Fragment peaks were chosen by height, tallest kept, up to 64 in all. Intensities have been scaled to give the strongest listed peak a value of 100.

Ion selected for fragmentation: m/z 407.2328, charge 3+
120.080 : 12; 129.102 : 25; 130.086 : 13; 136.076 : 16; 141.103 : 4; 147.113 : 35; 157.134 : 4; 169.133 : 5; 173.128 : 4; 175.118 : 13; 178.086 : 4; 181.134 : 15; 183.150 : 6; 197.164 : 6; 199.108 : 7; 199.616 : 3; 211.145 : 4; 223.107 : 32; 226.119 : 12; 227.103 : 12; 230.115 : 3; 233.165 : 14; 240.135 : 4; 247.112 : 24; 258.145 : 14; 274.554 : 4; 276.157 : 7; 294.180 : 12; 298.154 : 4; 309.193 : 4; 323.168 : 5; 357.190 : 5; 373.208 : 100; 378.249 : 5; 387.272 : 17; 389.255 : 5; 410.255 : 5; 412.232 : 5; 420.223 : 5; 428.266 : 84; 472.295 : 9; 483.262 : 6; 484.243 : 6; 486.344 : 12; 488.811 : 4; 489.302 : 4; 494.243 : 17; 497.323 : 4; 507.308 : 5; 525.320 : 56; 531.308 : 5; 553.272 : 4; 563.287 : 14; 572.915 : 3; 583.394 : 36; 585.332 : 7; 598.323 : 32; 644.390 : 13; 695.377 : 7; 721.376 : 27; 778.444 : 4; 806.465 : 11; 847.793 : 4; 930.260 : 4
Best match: KWIPPPQPEK, 0.99
Calculated mass: 1218.6761 Da
Precursor mass error: +0.4 ppm
Taxon: Trichoplusia ni
Order not shown by the fragments: K1-I3, P6-Q7
What each peak is: y1-H2O = 129.102; y1-NH3 = 130.086; y1 = 147.113; internal IP-CO = 183.150; internal PE-CO = 199.108; internal IP = 211.145; internal PQ = 226.119; internal PE = 227.103; y2-H2O = 258.145; y2 = 276.157; b2-NH3 = 298.154; y3 = 373.208; b3-H2O = 410.255; internal PPPQ = 420.223; b3 = 428.266; y4-H2O = 483.262; y4-NH3 = 484.243; a4 = 497.323; b4-H2O = 507.308; b4 = 525.320; y5 = 598.323; y6 = 695.377

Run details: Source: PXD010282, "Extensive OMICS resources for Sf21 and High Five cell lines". The study's record names Spodoptera frugiperda and Trichoplusia ni. Sample conditions: strain: High Five; material: cells; extract: tryptic peptides, high pH reversed-phase prefractionated; method: MaxQuant Andromeda peak list, HCD FTMS. Proteolytic enzyme: trypsin. Fragment peaks have been charge-reduced to 1+ wherever their charge could be determined.